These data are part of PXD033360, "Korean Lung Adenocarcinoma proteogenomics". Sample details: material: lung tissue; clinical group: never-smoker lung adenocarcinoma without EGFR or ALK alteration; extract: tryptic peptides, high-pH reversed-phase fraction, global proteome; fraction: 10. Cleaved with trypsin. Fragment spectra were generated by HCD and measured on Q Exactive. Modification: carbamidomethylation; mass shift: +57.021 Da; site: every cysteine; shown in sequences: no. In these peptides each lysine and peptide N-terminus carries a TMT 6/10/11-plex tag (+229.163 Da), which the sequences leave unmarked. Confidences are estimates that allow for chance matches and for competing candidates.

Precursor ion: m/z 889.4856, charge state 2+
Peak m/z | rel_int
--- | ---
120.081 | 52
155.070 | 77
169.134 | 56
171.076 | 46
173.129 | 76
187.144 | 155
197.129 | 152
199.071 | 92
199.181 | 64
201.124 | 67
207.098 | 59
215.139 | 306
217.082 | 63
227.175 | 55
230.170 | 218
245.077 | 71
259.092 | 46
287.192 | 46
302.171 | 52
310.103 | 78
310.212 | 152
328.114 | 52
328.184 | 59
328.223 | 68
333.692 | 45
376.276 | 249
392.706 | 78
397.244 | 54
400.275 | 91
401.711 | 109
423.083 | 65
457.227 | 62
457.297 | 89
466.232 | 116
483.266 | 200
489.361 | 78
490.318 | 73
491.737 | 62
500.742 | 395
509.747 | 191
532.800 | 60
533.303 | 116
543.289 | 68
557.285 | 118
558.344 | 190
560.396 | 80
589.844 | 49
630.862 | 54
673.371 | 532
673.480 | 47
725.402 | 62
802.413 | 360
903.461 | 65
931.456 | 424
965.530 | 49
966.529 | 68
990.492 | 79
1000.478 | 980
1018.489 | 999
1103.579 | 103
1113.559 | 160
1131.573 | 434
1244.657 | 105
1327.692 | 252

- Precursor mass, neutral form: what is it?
  Take the m/z, subtract 1.00728, multiply what remains by 2, and you get 1776.957 Da.

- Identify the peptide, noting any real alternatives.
  GLGTDEESILTLLTS
Confidence in the match: 99%

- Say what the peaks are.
  y(2) +TS at 207.098; b(1) +G at 287.192; b(2) +L at 400.275; b(3) +G at 457.297; b(4) +T at 558.344; b(5) +D at 673.371; b(6) +E at 802.413; b(7) +E at 931.456; b(8) +S at 1018.489; b(9) +I at 1131.573; b(10) +L at 1244.657; y(3)-H2O at 302.171; b(8)-H2O at 1000.478; b(9)-H2O at 1113.559; b(11)-H2O at 1327.692; a(7) at 903.461; a(8) at 990.492; a(9) at 1103.579; internal SI-CO at 173.129; internal LT-CO at 187.144; internal LT-H2O at 197.129; internal TD-H2O at 199.071; internal IL-CO at 199.181; internal SI at 201.124; internal LT at 215.139; internal TD at 217.082; internal IL at 227.175; internal DE at 245.077; internal EE at 259.092; internal ILT-H2O at 310.212; internal ILT at 328.223; cleaved tag at 230.170

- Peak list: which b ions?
  b1, b2, b3, b4, b5, b6, b7, b8, b9 and b10.

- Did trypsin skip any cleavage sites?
  Missed sites: 0.

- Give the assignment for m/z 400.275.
  The ion at m/z 400.275 is b(2), corresponding to the first 2 residues (GL), charge 1+.

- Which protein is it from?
  Annexin A5 (ANXA5, P08758), residues 30 to 44.